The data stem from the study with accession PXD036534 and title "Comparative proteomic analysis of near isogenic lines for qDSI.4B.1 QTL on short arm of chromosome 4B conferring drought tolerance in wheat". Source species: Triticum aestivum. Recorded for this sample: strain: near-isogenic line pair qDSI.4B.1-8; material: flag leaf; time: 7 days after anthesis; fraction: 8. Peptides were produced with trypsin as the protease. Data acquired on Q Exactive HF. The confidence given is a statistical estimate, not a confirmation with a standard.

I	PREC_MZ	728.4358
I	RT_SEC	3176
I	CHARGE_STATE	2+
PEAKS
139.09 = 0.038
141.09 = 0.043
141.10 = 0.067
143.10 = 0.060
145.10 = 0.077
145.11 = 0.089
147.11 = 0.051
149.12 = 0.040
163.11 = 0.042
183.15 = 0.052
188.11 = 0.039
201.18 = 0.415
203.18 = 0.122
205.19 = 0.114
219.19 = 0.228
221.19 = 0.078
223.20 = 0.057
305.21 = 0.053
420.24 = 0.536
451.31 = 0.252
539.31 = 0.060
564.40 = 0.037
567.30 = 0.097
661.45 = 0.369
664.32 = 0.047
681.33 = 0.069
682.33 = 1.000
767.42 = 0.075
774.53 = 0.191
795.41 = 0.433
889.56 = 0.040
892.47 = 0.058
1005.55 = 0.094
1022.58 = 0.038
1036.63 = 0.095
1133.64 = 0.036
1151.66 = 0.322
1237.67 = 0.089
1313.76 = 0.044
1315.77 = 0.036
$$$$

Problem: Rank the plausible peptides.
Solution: [iTRAQ8plex]-DFDLPLK[iTRAQ8plex], 99%

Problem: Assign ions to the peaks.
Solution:
451.31  y1
564.40  y2
661.45  y3
774.53  y4
889.56  y5
1036.63  y6
420.24  b1
567.30  b2
682.33  b3
795.41  b4
892.47  b5
1005.55  b6
664.32  b3-18
539.31  a2
767.42  a4
305.21  tag ion

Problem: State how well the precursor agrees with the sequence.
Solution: The error is -1.6 ppm, given a calculated m/z of 728.4370.